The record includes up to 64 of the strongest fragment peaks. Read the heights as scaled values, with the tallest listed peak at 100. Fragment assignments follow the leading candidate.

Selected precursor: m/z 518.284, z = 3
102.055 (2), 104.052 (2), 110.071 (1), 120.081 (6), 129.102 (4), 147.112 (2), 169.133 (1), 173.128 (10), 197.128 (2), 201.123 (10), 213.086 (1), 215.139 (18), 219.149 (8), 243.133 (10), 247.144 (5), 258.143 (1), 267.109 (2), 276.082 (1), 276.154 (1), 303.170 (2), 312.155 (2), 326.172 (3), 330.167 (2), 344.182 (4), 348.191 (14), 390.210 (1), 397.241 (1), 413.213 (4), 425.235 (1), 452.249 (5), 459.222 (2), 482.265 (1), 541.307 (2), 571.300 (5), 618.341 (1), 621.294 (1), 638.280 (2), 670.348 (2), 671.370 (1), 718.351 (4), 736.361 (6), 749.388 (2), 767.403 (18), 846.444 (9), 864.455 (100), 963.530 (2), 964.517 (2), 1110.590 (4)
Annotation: 147.112 y1; 276.154 y2; 413.213 y3; 541.307 y4; 670.348 y5; 767.403 y6; 864.455 y7; 963.530 y8; 482.265 y8(2+); 1110.590 y9; 243.133 b2; 344.182 b3; 129.102 y1-H2O; 258.143 y2-H2O; 749.388 y6-H2O; 846.444 y7-H2O; 326.172 b3-H2O; 425.235 b4-H2O; 671.370 b6-H2O; 215.139 a2; 169.133 internal VP-CO; 173.128 internal TV-CO; 197.128 internal VP; 201.123 internal TV; 219.149 internal VF-CO; 247.144 internal VF; 267.109 internal HE; 312.155 internal ETV-H2O; 330.167 internal ETV; 348.191 internal TVF; 452.249 internal PPEK; 621.294 internal PEKHE; 718.351 internal PPEKHE; 102.055 Imm-E; 110.071 Imm-H; 120.081 Imm-F
Top candidate: LETVFVPPEKHEK, very strong, 99%
Modifications: none
Elemental formula: C72H113N17O21
Monoisotopic mass: 1551.8297 Da
Matched intensity: 91%
Bond coverage: 11 of 12
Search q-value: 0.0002
Stretches of unproven order: L1-E2

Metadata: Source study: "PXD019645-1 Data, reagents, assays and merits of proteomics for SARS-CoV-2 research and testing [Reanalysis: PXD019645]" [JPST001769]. Protease: trypsin. Tandem mass spectra were obtained on Orbitrap Fusion Lumos.